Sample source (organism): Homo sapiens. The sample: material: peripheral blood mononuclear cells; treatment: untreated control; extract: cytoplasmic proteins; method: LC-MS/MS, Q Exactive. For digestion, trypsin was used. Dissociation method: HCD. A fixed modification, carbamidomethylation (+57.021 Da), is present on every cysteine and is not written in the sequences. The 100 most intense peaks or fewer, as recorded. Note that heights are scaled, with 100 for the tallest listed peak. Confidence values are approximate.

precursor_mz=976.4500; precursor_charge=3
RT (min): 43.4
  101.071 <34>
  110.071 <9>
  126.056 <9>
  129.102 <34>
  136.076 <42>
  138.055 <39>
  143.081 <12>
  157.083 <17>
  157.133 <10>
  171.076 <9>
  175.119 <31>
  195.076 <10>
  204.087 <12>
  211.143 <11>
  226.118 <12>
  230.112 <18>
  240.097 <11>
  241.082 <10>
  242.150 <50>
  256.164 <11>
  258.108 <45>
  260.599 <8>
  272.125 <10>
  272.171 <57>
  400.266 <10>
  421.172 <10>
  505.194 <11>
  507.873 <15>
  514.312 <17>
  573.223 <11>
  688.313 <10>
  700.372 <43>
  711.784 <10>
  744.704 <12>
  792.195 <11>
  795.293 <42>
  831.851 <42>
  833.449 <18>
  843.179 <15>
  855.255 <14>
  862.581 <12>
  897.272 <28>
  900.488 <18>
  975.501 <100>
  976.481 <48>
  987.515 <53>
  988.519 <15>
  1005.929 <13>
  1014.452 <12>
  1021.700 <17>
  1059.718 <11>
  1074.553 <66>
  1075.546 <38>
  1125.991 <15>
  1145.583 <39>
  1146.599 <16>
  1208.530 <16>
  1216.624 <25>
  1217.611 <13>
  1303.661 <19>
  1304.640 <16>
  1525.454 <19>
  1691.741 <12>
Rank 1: AAIQEYSTQENGTDDSAASSSLGENKPR selected as M+1 0.90
Modifications: none
Monoisotopic mass: 2925.3224 Da
Intensity explained: 39%
Source protein: Pyrin (MEFV, O15553)
Protein positions: 89-116
Species: Homo sapiens
Measured neutral mass: 2926.328 Da (M+1 peak)
Assignments: y10 (1074.553), y2 (272.171), y9 (987.515), y6 (700.372), Y immonium (136.076), y11 (1145.583), y10 isotope (1075.546), Q immonium (101.071), y1 (175.119), y12 (1216.624), y13 (1303.661), SAA internal (230.112), y8 (900.488), y4 (514.312), y9 isotope (988.519), b2 (143.081), b3 (256.164), QEY internal (421.172), y3 (400.266)